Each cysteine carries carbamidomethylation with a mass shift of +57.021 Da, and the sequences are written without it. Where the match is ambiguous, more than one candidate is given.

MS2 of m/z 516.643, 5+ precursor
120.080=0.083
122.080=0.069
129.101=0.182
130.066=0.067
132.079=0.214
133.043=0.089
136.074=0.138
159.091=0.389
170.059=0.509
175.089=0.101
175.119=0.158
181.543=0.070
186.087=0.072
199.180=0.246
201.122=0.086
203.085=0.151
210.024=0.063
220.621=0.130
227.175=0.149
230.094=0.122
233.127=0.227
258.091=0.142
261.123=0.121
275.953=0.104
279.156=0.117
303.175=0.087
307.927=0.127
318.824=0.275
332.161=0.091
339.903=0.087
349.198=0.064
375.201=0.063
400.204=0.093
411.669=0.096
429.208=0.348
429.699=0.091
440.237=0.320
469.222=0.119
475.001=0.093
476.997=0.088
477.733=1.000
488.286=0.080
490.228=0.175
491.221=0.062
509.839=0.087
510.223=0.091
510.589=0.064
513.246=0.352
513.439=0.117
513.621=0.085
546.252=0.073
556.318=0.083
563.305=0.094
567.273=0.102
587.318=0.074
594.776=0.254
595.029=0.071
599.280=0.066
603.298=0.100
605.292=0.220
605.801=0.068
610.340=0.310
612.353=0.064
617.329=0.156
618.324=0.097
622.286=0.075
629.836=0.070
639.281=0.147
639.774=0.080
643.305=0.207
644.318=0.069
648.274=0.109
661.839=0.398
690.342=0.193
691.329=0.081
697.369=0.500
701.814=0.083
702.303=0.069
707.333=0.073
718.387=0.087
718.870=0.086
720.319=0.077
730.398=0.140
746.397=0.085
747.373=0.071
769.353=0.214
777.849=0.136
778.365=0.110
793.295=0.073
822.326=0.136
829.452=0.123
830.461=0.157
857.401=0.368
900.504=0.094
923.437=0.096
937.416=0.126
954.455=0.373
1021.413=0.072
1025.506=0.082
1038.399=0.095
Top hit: WQGHEGDIDKGAPYAPCSGIHQR (prob. 0.99)
Molecular formula: C111H163N35O35S
Theoretical neutral mass: 2578.1772 Da
Bond coverage: 11 of 22
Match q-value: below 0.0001
Taxon: Homo sapiens
Neutral mass: 2578.179 Da
Order not shown by the fragments: W1-K10, G11-A12, G19-I20
Annotation:
- y_1, 175.119
- y_2, 303.175
- y_3, 440.237
- y_3^2, 220.621
- y_5, 610.340
- y_6, 697.369
- y_6^3, 233.127
- y_7, 857.401
- y_7^2, 429.208
- y_8, 954.455
- y_8^2, 477.733
- y_8^3, 318.824
- y_9, 1025.506
- y_9^2, 513.246
- y_10^2, 594.776
- y_11^2, 643.305
- y_13^2, 707.333
- b_14^2, 777.849
- y_8-17, 937.416
- y_8-17^2, 469.222
- b_4-18, 491.221
- b_7-17, 793.295
- b_9-17, 1021.413
- b_12-17^2, 639.281
- int(QG), 186.087
- int(PC-28), 230.094
- int(PC), 258.091
- int(PY), 261.123
- int(APY), 332.161
- imm C(cam), 133.043
- imm Y, 136.074
- imm W, 159.091

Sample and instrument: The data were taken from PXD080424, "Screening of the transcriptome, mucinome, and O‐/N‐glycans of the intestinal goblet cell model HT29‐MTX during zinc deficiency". Taxonomy: Homo sapiens. The protease used was trypsin. Run on Orbitrap Eclipse, fragmented with HCD.